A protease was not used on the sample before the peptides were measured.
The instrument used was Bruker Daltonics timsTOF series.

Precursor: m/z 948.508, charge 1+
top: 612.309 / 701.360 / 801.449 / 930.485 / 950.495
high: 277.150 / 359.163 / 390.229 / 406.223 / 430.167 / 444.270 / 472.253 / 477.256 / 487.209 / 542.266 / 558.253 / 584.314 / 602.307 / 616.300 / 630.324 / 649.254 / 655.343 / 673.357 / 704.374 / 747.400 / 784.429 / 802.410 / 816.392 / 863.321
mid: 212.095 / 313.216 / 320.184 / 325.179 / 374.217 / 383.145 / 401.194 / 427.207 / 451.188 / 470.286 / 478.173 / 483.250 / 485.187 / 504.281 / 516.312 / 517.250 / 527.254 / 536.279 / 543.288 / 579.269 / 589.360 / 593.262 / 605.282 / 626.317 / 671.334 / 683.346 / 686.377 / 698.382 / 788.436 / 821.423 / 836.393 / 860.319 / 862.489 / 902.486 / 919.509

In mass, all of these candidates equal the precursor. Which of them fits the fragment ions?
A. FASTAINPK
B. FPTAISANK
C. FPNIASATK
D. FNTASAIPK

(C)
b and y ions matched in the spectrum: 2 for A, 3 for B, 10 for C and 2 for D.

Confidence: 0.99
Annotated peaks:
mz,ion
325.179,PNI internal
359.163,b3
406.223,y4
472.253,b4
477.256,y5
483.250,PNIAS internal
543.288,b5
612.309,b6-H2O
630.324,b6
673.357,a7
683.346,b7-H2O
686.377,y7-H2O
701.360,b7
704.374,y7
784.429,b8-H2O
801.449,y8
802.410,b8
930.485,p-H2O